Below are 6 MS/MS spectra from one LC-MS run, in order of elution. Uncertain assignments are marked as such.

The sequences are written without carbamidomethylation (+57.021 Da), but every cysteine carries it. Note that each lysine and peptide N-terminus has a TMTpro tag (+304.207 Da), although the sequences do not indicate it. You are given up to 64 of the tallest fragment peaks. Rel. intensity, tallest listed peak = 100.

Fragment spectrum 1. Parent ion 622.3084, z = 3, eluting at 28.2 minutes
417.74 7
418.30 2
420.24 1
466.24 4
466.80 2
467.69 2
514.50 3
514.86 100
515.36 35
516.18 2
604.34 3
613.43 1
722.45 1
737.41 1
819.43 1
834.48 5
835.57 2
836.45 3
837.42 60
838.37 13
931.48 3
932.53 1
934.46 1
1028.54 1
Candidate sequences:
1. SSENDPPPPHEQAR [strong]
Ion assignments: 417.74 -> y7(2+), 466.24 -> y8(2+), 514.86 -> y9(2+), 604.34 -> b9-H2O(2+), 834.48 -> y7, 835.57 -> y7 isotope, 837.42 -> b5, 838.37 -> b5 isotope, 931.48 -> y8, 932.53 -> y8 isotope, 934.46 -> b6, 1028.54 -> y9

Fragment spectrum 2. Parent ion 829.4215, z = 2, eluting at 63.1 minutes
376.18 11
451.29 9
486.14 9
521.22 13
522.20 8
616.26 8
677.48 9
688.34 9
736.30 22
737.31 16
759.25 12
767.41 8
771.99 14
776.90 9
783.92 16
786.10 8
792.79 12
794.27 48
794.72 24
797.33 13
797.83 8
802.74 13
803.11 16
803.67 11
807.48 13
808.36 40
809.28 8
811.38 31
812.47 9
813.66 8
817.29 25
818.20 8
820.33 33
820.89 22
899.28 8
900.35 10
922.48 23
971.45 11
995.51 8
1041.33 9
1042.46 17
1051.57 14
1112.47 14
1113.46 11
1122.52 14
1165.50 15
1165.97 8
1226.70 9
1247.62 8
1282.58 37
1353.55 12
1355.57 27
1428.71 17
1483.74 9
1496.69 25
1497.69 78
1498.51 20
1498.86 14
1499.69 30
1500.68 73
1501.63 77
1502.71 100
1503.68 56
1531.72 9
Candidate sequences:
1. ACAEYAAALEAGR with an M+1 precursor [weak]
2. ASRTCCWTRR [very weak]
More than one peptide fits the precursor and some of the fragments.
Ion assignments (best match): 376.18 -> b1, 616.26 -> y6, 736.30 -> b4, 820.33 -> p-H2O(2+), 899.28 -> b5, 1041.33 -> b7, 1112.47 -> b8, 1113.46 -> b8 isotope

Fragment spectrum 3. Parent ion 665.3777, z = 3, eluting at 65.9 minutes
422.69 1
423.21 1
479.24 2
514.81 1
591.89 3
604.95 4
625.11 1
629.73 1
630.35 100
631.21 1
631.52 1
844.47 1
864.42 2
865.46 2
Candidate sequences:
1. AQLAGVLATPAEPSAHR with an M+1 precursor [weak]
Ion assignments: 604.95 -> b10-H2O(2+), 864.42 -> y8

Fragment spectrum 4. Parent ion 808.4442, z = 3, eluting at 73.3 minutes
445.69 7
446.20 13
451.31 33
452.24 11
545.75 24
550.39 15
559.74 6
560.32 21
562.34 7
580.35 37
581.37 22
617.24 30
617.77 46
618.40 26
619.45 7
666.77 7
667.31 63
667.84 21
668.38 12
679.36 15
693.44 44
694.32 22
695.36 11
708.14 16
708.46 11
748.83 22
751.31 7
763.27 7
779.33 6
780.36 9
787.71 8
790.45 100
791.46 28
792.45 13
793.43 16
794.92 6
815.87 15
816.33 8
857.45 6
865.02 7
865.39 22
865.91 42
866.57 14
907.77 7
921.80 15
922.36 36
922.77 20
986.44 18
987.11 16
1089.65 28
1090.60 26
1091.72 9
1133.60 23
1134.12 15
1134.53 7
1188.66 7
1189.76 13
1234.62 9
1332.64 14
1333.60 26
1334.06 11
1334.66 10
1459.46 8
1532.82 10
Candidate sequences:
1. RN[+0.9840]EADLDDVPAEVLEK with an M+1 precursor [moderate]
2. RNEADLDDVPAEVLEK with an M+2 precursor [very weak]
A deamidated peptide is hard to tell from a heavier isotope of the unmodified one.
Ion assignments (best match): 446.20 -> b5(2+), 451.31 -> y1, 452.24 -> y1 isotope, 560.32 -> b7(2+), 562.34 -> y2-H2O, 580.35 -> y2, 617.77 -> b8(2+), 667.31 -> b9(2+), 693.44 -> y3, 694.32 -> y3 isotope, 751.31 -> b11(2+), 815.87 -> b12(2+), 865.91 -> b13(2+), 922.36 -> b14(2+), 986.44 -> b15(2+) or b6-H2O, 1089.65 -> y7, 1188.66 -> y8, 1234.62 -> b8, 1333.60 -> b9

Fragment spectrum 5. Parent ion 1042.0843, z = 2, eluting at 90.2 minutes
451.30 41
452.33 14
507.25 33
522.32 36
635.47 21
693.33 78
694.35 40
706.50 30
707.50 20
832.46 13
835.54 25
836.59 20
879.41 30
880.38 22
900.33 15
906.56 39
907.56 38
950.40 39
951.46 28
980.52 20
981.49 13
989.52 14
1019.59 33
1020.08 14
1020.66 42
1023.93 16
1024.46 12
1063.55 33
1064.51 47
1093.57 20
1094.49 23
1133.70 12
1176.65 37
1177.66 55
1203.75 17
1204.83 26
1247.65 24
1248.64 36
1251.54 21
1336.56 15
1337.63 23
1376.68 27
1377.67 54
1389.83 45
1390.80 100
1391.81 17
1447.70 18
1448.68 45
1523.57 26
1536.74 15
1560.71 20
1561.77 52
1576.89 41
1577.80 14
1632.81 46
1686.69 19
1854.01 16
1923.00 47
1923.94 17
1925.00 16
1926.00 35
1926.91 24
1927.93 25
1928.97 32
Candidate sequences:
1. SDADGEAILAEALAK with an M+1 precursor [very strong]
Ion assignments: 451.30 -> y1, 452.33 -> y1 isotope, 507.25 -> b2, 522.32 -> y2, 635.47 -> y3, 693.33 -> b4, 694.35 -> b4 isotope, 706.50 -> y4, 835.54 -> y5, 879.41 -> b6, 906.56 -> y6, 950.40 -> b7, 951.46 -> b7 isotope, 1019.59 -> y7, 1063.55 -> b8, 1176.65 -> b9, 1203.75 -> y9, 1247.65 -> b10, 1376.68 -> b11, 1389.83 -> y11, 1447.70 -> b12, 1560.71 -> b13

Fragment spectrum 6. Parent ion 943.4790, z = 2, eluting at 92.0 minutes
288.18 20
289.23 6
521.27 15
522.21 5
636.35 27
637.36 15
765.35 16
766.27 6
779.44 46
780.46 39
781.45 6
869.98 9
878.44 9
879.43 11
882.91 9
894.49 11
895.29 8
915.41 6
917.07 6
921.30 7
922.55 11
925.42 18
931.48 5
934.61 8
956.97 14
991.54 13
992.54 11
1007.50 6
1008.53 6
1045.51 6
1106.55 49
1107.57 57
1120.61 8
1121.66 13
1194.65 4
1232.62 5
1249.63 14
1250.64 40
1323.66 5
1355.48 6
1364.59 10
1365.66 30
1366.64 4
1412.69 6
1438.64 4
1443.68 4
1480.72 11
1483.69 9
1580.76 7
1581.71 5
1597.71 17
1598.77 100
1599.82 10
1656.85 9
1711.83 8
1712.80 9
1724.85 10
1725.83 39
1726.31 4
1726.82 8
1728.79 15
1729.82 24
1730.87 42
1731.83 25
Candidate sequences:
1. TDDELIDSFAADLR with an M+1 precursor [very strong]
Ion assignments: 288.18 -> y2, 521.27 -> b2, 522.21 -> b2 isotope, 636.35 -> b3, 765.35 -> b4, 766.27 -> b4 isotope, 779.44 -> y7, 878.44 -> b5, 894.49 -> y8, 895.29 -> y8 isotope, 991.54 -> b6, 1007.50 -> y9, 1106.55 -> b7, 1120.61 -> y10, 1232.62 -> y11-NH3, 1249.63 -> y11, 1323.66 -> b9-NH3, 1364.59 -> y12, 1580.76 -> b12-NH3, 1581.71 -> b12-NH3 isotope, 1597.71 -> b12

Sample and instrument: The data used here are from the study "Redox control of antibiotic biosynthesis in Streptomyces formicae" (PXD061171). The origin of the sample is Streptomyces formicae. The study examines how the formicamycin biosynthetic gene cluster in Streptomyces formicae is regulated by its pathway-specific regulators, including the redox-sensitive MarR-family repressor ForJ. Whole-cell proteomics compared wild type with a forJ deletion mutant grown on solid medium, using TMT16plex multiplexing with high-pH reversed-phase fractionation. Sample conditions: material: whole-cell biomass; medium: SFM agar; time: 5 days growth. Proteins were cut into peptides with trypsin. Fragmentation by CID; spectra measured on Orbitrap Eclipse. Low-resolution MS/MS; allow 0.5 m/z on fragment masses.